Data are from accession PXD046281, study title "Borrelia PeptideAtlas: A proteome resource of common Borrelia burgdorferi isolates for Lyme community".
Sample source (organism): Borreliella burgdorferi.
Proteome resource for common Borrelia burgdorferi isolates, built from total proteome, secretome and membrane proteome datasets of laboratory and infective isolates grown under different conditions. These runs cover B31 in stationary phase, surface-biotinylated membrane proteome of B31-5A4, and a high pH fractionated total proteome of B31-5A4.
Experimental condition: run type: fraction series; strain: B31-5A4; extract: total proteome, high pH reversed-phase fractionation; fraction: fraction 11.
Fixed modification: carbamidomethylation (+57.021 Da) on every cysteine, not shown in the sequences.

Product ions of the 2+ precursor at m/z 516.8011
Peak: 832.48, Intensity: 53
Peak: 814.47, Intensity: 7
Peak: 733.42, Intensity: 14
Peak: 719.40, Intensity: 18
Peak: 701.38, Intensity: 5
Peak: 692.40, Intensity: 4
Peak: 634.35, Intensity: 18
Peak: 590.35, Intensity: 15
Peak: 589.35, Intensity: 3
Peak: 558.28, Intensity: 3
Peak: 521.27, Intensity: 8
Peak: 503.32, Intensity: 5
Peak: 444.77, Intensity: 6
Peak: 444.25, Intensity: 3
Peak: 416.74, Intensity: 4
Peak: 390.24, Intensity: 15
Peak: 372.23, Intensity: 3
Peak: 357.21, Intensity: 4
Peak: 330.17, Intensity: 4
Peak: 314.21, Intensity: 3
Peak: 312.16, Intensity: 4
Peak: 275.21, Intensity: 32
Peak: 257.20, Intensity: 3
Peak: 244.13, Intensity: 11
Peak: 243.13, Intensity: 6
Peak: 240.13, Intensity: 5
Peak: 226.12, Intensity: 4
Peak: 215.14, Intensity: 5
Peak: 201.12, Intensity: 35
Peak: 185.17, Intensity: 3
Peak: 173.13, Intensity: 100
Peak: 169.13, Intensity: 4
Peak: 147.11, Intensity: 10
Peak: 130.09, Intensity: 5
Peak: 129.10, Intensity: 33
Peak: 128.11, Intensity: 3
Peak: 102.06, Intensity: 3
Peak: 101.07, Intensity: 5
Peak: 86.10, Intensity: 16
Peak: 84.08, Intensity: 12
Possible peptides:
* TVLESLN(+0.98)KK: 99%
Modified residues: deamidation on N7
Error: +1.3 ppm
Measured neutral mass: 1031.588 Da
Ion assignments:
mz,ion
84.08,imm. K-NH3
86.10,imm. L/I
102.06,imm. E
129.10,y1-H2O
130.09,y1-NH3
147.11,y1
173.13,a2
201.12,b2
215.14,int(LE-CO)
243.13,int(LE)
244.13,int(N(+0.98)K)
257.20,y2-H2O
275.21,y2
312.16,int(LES-H2O)
314.21,b3
330.17,int(LES)
357.21,int(LN(+0.98)K)
372.23,y3-H2O
390.24,y3
416.74,y7++
444.25,int(SLN(+0.98)K)
503.32,y4
590.35,y5
701.38,y6-H2O
719.40,y6
814.47,y7-H2O
832.48,y7